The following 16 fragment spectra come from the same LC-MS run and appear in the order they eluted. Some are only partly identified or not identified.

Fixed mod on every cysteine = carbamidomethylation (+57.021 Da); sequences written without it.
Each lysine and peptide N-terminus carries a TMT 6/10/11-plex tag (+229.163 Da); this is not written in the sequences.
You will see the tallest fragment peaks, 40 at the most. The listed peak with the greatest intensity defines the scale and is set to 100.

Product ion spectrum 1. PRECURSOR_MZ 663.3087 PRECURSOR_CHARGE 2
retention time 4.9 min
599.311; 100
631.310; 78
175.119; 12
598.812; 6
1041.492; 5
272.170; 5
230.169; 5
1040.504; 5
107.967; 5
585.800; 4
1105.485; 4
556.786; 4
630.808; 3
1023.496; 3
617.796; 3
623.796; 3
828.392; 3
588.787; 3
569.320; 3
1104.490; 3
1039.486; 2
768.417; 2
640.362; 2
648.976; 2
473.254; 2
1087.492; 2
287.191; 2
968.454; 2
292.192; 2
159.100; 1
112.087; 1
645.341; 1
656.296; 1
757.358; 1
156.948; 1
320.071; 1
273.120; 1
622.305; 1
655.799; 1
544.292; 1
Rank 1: GM[+15.9949]AGAAQGM[+15.9949]DR (prob. 60%); else anything else (prob. 40%)
Ions assigned:
| m/z | ion |
|---|---|
| 175.119 | y1 |
| 287.191 | b1 |
| 273.120 | y2-17 |
| 757.358 | y8-64 |
| 828.392 | y9-64 |
| 569.320 | b5-64 |
| 640.362 | b6-64 |
| 768.417 | b7-64 |
| 631.310 | prec-64(2+) |
| 112.087 | R-17 immonium |
| 230.169 | intact tag |

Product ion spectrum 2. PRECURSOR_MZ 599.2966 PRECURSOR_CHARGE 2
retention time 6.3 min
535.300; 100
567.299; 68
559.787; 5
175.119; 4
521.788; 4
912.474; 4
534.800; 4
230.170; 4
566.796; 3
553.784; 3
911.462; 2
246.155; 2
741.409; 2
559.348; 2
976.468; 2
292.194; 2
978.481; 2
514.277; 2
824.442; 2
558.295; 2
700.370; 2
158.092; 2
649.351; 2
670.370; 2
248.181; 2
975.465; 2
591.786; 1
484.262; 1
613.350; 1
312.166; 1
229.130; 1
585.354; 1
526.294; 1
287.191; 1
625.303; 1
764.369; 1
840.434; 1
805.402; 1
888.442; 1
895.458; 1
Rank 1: GM[+15.9949]GSVGAM[+15.9949]AR (prob. 90%)
Explained intensity: 38%
Backbone bonds with an ion: 5 of 9
Protein match: Inosine-5'-monophosphate dehydrogenase (guaB, A0A222EUA6)
Location: 387-396
Organism: Qipengyuania flava
Ions assigned:
| m/z | ion |
|---|---|
| 175.119 | y1 |
| 246.155 | y2 |
| 764.369 | y8 |
| 287.191 | b1 |
| 805.402 | b7 |
| 158.092 | y1-17 |
| 229.130 | y2-17 |
| 700.370 | y8-64 |
| 514.277 | b4-64 |
| 613.350 | b5-64 |
| 670.370 | b6-64 |
| 741.409 | b7-64 |
| 888.442 | b8-64 |
| 567.299 | prec-64(2+) |
| 230.170 | intact tag |

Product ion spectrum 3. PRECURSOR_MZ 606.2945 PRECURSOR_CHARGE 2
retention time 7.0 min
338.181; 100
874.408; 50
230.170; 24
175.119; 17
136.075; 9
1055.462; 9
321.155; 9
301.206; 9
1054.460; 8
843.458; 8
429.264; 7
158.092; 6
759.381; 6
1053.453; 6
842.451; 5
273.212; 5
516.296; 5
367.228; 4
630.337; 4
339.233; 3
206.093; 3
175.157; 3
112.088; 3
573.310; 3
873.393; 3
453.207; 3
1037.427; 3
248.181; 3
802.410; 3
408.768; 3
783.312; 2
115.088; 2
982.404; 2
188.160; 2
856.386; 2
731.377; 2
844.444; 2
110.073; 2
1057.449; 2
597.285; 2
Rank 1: AQSGGEDYR (prob. 99%)
Explained intensity: 74%
Backbone bonds with an ion: 7 of 8
Ions assigned:
| m/z | ion |
|---|---|
| 175.119 | y1 |
| 338.181 | y2 |
| 453.207 | y3 |
| 301.206 | b1 |
| 429.264 | b2 |
| 516.296 | b3 |
| 630.337 | b5 |
| 759.381 | b6 |
| 874.408 | b7 |
| 158.092 | y1-17 |
| 321.155 | y2-17 |
| 273.212 | a1 |
| 597.285 | prec-18(2+) |
| 136.075 | Y immonium |
| 230.170 | intact tag |

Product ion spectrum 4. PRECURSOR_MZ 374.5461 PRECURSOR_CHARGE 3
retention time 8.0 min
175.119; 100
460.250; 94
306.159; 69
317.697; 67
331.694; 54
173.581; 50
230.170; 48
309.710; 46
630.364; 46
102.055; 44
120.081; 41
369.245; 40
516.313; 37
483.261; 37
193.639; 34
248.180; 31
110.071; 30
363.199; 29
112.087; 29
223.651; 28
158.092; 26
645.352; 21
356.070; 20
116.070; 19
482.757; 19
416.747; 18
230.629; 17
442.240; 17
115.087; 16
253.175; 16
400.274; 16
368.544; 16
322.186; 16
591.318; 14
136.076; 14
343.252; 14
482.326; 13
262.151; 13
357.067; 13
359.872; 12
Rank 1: RFEPTSR (prob. 99%)
Explained intensity: 48%
Backbone bonds with an ion: 5 of 6
Ions assigned:
| m/z | ion |
|---|---|
| 175.119 | y1 |
| 262.151 | y2 |
| 363.199 | y3 |
| 460.250 | y4 |
| 230.629 | y4(2+) |
| 193.639 | b1(2+) |
| 331.694 | b3(2+) |
| 158.092 | y1-17 |
| 442.240 | y4-18 |
| 516.313 | b2-17 |
| 645.352 | b3-17 |
| 368.544 | prec-18(3+) |
| 102.055 | E immonium |
| 112.087 | R-17 immonium |
| 120.081 | F immonium |
| 230.170 | intact tag |

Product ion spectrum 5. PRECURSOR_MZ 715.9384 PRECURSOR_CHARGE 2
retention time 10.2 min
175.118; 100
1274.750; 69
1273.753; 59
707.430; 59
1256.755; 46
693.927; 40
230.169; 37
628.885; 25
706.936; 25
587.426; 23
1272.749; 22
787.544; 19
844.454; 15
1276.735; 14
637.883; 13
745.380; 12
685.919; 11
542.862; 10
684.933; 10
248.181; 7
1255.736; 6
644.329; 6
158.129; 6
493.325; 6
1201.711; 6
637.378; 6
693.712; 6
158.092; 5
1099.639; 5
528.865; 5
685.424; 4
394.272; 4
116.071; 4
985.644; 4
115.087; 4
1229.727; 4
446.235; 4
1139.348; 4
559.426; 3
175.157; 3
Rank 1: KVTPTVGDR (prob. 99%)
Explained intensity: 56%
Backbone bonds with an ion: 6 of 8
Ions assigned:
| m/z | ion |
|---|---|
| 175.118 | y1 |
| 446.235 | y4 |
| 644.329 | y6 |
| 745.380 | y7 |
| 844.454 | y8 |
| 587.426 | b1 |
| 787.544 | b3 |
| 985.644 | b5 |
| 493.325 | b5(2+) |
| 542.862 | b6(2+) |
| 1256.755 | b8 |
| 628.885 | b8(2+) |
| 158.092 | y1-17 |
| 559.426 | a1 |
| 706.936 | prec-18(2+) |
| 707.430 | prec-17(2+) |
| 230.169 | intact tag |

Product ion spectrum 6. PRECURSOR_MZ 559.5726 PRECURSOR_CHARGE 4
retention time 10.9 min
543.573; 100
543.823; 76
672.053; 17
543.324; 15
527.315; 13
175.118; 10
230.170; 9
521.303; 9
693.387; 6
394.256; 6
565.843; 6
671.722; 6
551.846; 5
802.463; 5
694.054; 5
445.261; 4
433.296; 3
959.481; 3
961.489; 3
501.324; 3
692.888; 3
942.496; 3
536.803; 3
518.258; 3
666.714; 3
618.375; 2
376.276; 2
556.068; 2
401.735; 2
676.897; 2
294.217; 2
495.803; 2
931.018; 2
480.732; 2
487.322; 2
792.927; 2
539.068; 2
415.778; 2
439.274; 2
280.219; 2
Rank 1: KAELTEM[+15.9949]RPSGQGK (prob. 90%)
Explained intensity: 62%
Backbone bonds with an ion: 8 of 13
Protein match: Large ribosomal subunit assembly factor BipA (typA, A0A3T1CKK6)
Location: 424-437
Organism: Qipengyuania flava
Ions assigned:
| m/z | ion |
|---|---|
| 376.276 | y1 |
| 433.296 | y2 |
| 618.375 | y4 |
| 802.463 | y6 |
| 401.735 | y6(2+) |
| 294.217 | b1(2+) |
| 394.256 | b3(2+) |
| 501.324 | b5(2+) |
| 565.843 | b6(2+) |
| 543.573 | prec-64(4+) |
| 230.170 | intact tag |
| 543.823 | prec-64(4+) isotope |

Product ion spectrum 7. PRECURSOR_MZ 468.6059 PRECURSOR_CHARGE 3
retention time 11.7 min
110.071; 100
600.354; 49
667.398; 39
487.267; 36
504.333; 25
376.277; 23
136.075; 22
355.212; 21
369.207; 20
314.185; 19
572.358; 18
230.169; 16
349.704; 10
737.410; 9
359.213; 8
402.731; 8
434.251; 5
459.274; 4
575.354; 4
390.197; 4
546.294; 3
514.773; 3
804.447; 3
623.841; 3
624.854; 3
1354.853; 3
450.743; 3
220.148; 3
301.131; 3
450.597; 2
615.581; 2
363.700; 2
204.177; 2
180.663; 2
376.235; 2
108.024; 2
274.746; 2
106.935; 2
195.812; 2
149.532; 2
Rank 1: EQLHYQK (prob. 99%)
Explained intensity: 79%
Backbone bonds with an ion: 6 of 6
Ions assigned:
| m/z | ion |
|---|---|
| 376.277 | y1 |
| 504.333 | y2 |
| 667.398 | y3 |
| 804.447 | y4 |
| 402.731 | y4(2+) |
| 459.274 | y5(2+) |
| 359.213 | b1 |
| 487.267 | b2 |
| 600.354 | b3 |
| 737.410 | b4 |
| 369.207 | b4(2+) |
| 450.743 | b5(2+) |
| 514.773 | b6(2+) |
| 572.358 | a3 |
| 301.131 | internal-HY |
| 110.071 | H immonium |
| 136.075 | Y immonium |
| 230.169 | intact tag |

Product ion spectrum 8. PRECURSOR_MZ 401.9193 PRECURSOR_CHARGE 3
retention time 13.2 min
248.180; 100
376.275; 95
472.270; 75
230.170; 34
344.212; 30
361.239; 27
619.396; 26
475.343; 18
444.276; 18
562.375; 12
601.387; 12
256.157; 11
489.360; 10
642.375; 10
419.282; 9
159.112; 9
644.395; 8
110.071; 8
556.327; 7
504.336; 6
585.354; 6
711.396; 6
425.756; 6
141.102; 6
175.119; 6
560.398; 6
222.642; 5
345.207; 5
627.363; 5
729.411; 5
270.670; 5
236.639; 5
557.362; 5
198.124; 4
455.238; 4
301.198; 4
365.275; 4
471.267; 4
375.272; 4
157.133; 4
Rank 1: NQLGSVK (prob. 99%)
Explained intensity: 57%
Backbone bonds with an ion: 6 of 6
Ions assigned:
| m/z | ion |
|---|---|
| 376.275 | y1 |
| 475.343 | y2 |
| 562.375 | y3 |
| 619.396 | y4 |
| 344.212 | b1 |
| 472.270 | b2 |
| 585.354 | b3 |
| 642.375 | b4 |
| 729.411 | b5 |
| 601.387 | y4-18 |
| 301.198 | y4-18(2+) |
| 711.396 | b5-18 |
| 444.276 | a2 |
| 557.362 | a3 |
| 230.170 | intact tag |

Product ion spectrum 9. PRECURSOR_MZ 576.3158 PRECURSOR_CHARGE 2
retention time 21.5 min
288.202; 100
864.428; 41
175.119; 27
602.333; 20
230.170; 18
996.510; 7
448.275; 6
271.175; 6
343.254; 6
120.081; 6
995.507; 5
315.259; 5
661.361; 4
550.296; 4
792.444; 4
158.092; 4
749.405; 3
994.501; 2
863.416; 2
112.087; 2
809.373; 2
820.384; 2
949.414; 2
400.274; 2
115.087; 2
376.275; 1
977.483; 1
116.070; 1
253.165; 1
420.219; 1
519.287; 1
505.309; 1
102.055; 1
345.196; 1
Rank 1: LGSDFDIR (prob. 99%)
Explained intensity: 84%
Backbone bonds with an ion: 6 of 7
Ions assigned:
| m/z | ion |
|---|---|
| 175.119 | y1 |
| 288.202 | y2 |
| 550.296 | y4 |
| 809.373 | y7 |
| 343.254 | b1 |
| 400.274 | b2 |
| 602.333 | b4 |
| 749.405 | b5 |
| 864.428 | b6 |
| 158.092 | y1-17 |
| 271.175 | y2-17 |
| 315.259 | a1 |
| 112.087 | R-17 immonium |
| 120.081 | F immonium |
| 230.170 | intact tag |

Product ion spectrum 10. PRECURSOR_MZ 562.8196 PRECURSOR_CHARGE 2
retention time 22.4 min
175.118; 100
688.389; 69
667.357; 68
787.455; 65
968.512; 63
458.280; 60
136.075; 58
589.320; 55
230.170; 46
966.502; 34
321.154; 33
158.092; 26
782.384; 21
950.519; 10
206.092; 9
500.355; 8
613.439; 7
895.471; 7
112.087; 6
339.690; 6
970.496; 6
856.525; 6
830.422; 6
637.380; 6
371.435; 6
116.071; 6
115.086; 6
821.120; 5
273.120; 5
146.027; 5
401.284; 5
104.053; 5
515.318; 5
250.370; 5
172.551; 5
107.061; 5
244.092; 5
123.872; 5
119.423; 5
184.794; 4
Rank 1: LDMVVYR (prob. 99%)
Explained intensity: 73%
Backbone bonds with an ion: 6 of 6
Protein match: Small ribosomal subunit protein uS4 (rpsD, A0A222EZU8)
Location: 96-102
Organism: Qipengyuania flava
Ions assigned:
| m/z | ion |
|---|---|
| 175.118 | y1 |
| 667.357 | y5 |
| 782.384 | y6 |
| 458.280 | b2 |
| 589.320 | b3 |
| 688.389 | b4 |
| 787.455 | b5 |
| 950.519 | b6 |
| 158.092 | y1-17 |
| 321.154 | y2-17 |
| 104.053 | M immonium |
| 112.087 | R-17 immonium |
| 136.075 | Y immonium |
| 230.170 | intact tag |
Likely also present: AGAGGESANELVLLR (3+, m/z 562.65): y3 401.284, y4 500.355, y5 613.439, b8 830.422, y7 856.525

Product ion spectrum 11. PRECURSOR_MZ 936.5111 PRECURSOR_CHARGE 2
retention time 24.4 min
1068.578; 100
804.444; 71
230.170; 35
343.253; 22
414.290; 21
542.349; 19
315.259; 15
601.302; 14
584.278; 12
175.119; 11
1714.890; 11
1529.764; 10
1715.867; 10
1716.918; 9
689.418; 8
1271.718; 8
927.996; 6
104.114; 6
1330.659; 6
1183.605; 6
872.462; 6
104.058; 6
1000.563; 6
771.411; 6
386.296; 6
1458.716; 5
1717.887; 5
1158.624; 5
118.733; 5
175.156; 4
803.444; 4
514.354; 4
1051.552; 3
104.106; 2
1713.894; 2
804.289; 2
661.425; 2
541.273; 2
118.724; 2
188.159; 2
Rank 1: LAQFDPVTGLPNSQR (prob. 99%)
Explained intensity: 85%
Backbone bonds with an ion: 10 of 14
Ions assigned:
| m/z | ion |
|---|---|
| 175.119 | y1 |
| 601.302 | y5 |
| 771.411 | y7 |
| 872.462 | y8 |
| 1068.578 | y10 |
| 1183.605 | y11 |
| 1330.659 | y12 |
| 1458.716 | y13 |
| 1529.764 | y14 |
| 343.253 | b1 |
| 414.290 | b2 |
| 542.349 | b3 |
| 689.418 | b4 |
| 804.444 | b5 |
| 1000.563 | b7 |
| 1158.624 | b9 |
| 1271.718 | b10 |
| 584.278 | y5-17 |
| 1051.552 | y10-17 |
| 315.259 | a1 |
| 386.296 | a2 |
| 514.354 | a3 |
| 661.425 | a4 |
| 927.996 | prec-17(2+) |
| 230.170 | intact tag |

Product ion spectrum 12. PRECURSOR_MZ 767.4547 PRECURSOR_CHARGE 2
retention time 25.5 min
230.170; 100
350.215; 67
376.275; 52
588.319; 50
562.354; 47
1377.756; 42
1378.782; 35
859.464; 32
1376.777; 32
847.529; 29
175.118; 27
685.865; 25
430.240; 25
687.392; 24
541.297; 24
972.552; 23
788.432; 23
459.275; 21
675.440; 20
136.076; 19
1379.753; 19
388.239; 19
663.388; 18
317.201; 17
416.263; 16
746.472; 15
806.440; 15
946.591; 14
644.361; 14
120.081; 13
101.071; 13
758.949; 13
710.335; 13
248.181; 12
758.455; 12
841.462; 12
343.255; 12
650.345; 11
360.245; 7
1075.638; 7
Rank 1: SAAEVTALWK (prob. 99%)
Explained intensity: 54%
Backbone bonds with an ion: 9 of 9
Ions assigned:
| m/z | ion |
|---|---|
| 376.275 | y1 |
| 562.354 | y2 |
| 675.440 | y3 |
| 746.472 | y4 |
| 847.529 | y5 |
| 946.591 | y6 |
| 1075.638 | y7 |
| 317.201 | b1 |
| 388.239 | b2 |
| 459.275 | b3 |
| 588.319 | b4 |
| 687.392 | b5 |
| 788.432 | b6 |
| 859.464 | b7 |
| 972.552 | b8 |
| 841.462 | b7-18 |
| 360.245 | a2 |
| 758.455 | prec-18(2+) |
| 758.949 | prec-17(2+) |
| 230.170 | intact tag |

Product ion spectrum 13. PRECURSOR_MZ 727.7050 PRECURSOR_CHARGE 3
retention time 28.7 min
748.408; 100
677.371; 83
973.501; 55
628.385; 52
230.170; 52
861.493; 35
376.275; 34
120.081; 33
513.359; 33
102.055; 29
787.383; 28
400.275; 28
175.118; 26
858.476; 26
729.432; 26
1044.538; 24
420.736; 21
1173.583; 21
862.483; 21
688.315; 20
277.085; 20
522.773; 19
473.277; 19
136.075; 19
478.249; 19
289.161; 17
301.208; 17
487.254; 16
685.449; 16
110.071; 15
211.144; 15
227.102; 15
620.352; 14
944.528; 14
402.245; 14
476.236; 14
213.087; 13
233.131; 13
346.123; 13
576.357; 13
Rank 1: AVIDTEDAEM[+15.9949]IAGFAINR (prob. 99%)
Explained intensity: 71%
Backbone bonds with an ion: 17 of 17
Protein match: Cobyric acid synthase (cobQ, A0A5P6N7C3)
Location: 181-198
Organism: Qipengyuania flava
Ions assigned:
| m/z | ion |
|---|---|
| 175.118 | y1 |
| 289.161 | y2 |
| 402.245 | y3 |
| 473.277 | y4 |
| 620.352 | y5 |
| 677.371 | y6 |
| 748.408 | y7 |
| 861.493 | y8 |
| 301.208 | b1 |
| 400.275 | b2 |
| 513.359 | b3 |
| 628.385 | b4 |
| 729.432 | b5 |
| 858.476 | b6 |
| 973.501 | b7 |
| 1044.538 | b8 |
| 1173.583 | b9 |
| 944.528 | y9-64 |
| 277.085 | internal-EM[+15.9949] |
| 346.123 | internal-DTE |
| 102.055 | E immonium |
| 120.081 | F immonium |
| 230.170 | intact tag |

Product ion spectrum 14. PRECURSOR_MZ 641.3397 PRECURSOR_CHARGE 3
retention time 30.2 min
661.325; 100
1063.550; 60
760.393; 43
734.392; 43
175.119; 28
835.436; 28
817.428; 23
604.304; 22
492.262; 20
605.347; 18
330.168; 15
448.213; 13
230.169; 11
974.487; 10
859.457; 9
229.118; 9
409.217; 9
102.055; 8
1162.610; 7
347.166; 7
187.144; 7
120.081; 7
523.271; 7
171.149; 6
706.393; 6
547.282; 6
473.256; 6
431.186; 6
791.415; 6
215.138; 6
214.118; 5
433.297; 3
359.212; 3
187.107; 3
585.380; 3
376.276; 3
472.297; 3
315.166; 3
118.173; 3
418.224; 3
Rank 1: FDLETLDVVGGVTGDR (prob. 99%)
Explained intensity: 88%
Backbone bonds with an ion: 13 of 15
Ions assigned:
| m/z | ion |
|---|---|
| 175.119 | y1 |
| 347.166 | y3 |
| 448.213 | y4 |
| 547.282 | y5 |
| 604.304 | y6 |
| 661.325 | y7 |
| 760.393 | y8 |
| 859.457 | y9 |
| 974.487 | y10 |
| 492.262 | b2 |
| 605.347 | b3 |
| 734.392 | b4 |
| 835.436 | b5 |
| 1063.550 | b7 |
| 1162.610 | b8 |
| 431.186 | y4-17 |
| 817.428 | b5-18 |
| 706.393 | a4 |
| 187.144 | internal-TL-28 |
| 214.118 | internal-VGG |
| 215.138 | internal-TL |
| 229.118 | internal-DL |
| 315.166 | internal-GGVT |
| 102.055 | E immonium |
| 120.081 | F immonium |
| 230.169 | intact tag |

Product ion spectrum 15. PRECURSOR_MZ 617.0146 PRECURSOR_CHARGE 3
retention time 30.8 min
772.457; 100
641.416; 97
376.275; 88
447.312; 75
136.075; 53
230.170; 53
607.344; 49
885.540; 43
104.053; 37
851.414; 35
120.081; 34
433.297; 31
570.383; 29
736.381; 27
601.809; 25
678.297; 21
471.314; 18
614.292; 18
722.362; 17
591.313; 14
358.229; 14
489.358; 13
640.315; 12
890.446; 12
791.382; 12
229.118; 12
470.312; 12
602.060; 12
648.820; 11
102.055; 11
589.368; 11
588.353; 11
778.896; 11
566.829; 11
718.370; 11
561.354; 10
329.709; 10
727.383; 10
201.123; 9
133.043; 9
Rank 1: QIVAMLLDECAK (prob. 99%)
Explained intensity: 66%
Backbone bonds with an ion: 11 of 11
Ions assigned:
| m/z | ion |
|---|---|
| 376.275 | y1 |
| 447.312 | y2 |
| 607.344 | y3 |
| 736.381 | y4 |
| 851.414 | y5 |
| 358.229 | b1 |
| 471.314 | b2 |
| 570.383 | b3 |
| 641.416 | b4 |
| 772.457 | b5 |
| 885.540 | b6 |
| 718.370 | y4-18 |
| 201.123 | internal-LD-28 |
| 229.118 | internal-LD |
| 102.055 | E immonium |
| 104.053 | M immonium |
| 133.043 | C(cam) immonium |
| 230.170 | intact tag |

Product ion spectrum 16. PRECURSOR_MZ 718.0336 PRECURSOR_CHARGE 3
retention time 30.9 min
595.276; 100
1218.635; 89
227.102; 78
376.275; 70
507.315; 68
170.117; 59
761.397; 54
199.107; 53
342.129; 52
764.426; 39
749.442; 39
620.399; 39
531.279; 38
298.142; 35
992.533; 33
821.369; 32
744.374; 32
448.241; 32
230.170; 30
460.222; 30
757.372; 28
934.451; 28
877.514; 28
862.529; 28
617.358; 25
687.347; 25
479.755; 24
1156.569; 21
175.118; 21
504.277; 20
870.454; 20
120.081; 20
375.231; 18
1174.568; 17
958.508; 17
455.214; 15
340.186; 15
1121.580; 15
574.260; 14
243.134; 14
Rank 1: M[+15.9949]AM[+15.9949]PELPEDLFLESIR (prob. 99%)
Explained intensity: 49%
Backbone bonds with an ion: 12 of 15
Ions assigned:
| m/z | ion |
|---|---|
| 175.118 | y1 |
| 375.231 | y3 |
| 504.277 | y4 |
| 617.358 | y5 |
| 764.426 | y6 |
| 877.514 | y7 |
| 992.533 | y8 |
| 1121.580 | y9 |
| 1218.635 | y10 |
| 448.241 | b2 |
| 595.276 | b3 |
| 821.369 | b5 |
| 934.451 | b6 |
| 531.279 | b3-64 |
| 757.372 | b5-64 |
| 870.454 | b6-64 |
| 340.186 | internal-PEL |
| 342.129 | internal-PED |
| 455.214 | internal-LPED |
| 120.081 | F immonium |
| 230.170 | intact tag |

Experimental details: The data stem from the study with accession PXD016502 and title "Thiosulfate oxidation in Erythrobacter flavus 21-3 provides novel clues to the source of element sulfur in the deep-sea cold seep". Sample species: Qipengyuania flava. The study asks how the cold-seep bacterium Erythrobacter flavus 21-3, which lacks the Sox complex, oxidises thiosulfate and makes zero-valent sulfur. TMT proteomics compared cells grown in 2216E medium with or without 40 mM thiosulfate, harvested at 18 h and 36 h, in three biological replicates. Candidate genes were then tested with knockout mutants. Cells lysed in 8 M urea with sonication, reduced, alkylated and digested with trypsin; TMT labelled; high-pH reversed-phase fractionation into 18 fractions; nanoLC-MS/MS on a Q Exactive Plus with an EASY-nLC 1000. Sample details: strain: 21-3; genome: CP032228; material: cells; genotype: wild type; medium: 2216E marine broth in artificial seawater. Enzymatic digestion was performed using trypsin. Run on Q Exactive Plus, fragmented with HCD.